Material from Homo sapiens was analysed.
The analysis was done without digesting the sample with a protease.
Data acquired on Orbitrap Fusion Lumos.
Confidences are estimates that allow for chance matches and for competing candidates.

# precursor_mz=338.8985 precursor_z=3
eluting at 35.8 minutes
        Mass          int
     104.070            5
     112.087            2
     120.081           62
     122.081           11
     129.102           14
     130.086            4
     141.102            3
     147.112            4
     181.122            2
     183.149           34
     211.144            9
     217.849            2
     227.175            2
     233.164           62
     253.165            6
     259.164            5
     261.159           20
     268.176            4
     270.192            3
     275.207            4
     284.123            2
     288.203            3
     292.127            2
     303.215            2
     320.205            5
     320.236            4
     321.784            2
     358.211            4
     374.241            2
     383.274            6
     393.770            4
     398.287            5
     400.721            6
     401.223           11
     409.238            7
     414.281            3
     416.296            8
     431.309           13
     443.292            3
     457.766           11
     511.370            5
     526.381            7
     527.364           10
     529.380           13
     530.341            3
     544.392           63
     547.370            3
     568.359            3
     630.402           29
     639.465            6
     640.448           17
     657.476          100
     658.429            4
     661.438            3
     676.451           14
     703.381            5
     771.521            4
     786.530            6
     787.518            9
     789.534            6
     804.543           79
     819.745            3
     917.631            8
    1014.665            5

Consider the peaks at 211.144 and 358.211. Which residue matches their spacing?
gap=147.067; residue=phenylalanine (F); residue mass=147.068

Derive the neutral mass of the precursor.
1013.674 Da, the result of (m/z minus 1.00728) times 3.

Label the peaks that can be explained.
- immonium R-NH3, 112.087
- immonium F, 120.081
- y1-H2O, 129.102
- y1-NH3, 130.086
- y1, 147.112
- a2, 183.149
- b2, 211.144
- internal II, 227.175
- internal LF-CO, 233.164
- internal LF, 261.159
- internal IR, 270.192
- y2, 275.207
- b3, 358.211
- internal LFI, 374.241
- internal IIR, 383.274
- internal IRK, 398.287
- y3-NH3, 414.281
- y3, 431.309
- internal IIRK, 511.370
- y4-H2O, 526.381
- y4-NH3, 527.364
- internal FIIR, 530.341
- y4, 544.392
- y5-NH3, 640.448
- y5, 657.476
- y6-NH3, 787.518
- y6, 804.543
- y7, 917.631

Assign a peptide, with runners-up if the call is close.
- PLFIIRKK	0.99

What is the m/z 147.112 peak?
m/z 147.112 is assigned as y1, that is, the last residue (K), charge 1+.